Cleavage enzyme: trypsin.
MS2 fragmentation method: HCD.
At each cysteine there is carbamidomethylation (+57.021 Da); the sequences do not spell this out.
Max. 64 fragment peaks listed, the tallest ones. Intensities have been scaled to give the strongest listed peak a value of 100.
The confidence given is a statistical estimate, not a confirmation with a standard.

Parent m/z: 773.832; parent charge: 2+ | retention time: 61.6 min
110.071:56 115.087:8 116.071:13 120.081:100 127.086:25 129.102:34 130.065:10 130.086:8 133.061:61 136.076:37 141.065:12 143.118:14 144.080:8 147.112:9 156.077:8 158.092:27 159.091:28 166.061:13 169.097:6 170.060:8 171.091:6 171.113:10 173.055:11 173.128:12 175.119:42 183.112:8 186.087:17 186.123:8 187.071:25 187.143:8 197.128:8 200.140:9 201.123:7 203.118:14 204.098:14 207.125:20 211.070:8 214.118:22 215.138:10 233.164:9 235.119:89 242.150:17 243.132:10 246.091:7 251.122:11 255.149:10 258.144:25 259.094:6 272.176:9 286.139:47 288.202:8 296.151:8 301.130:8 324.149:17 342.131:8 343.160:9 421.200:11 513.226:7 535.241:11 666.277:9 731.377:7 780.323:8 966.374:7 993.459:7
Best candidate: DGIFMPHWNMNAN - outside chance, 25%
Ions assigned: 133.061 y1; 204.098 y2; 173.055 b2; 286.139 b3; 186.087 y2-H2O; 187.071 y2-NH3; 966.374 y8-NH3; 258.144 a3; 421.200 internal PHW; 513.226 internal FMPH; 535.241 internal PHWN; 666.277 internal PHWNM; 780.323 internal PHWNMN; 110.071 Imm-H; 120.081 Imm-F; 159.091 Imm-W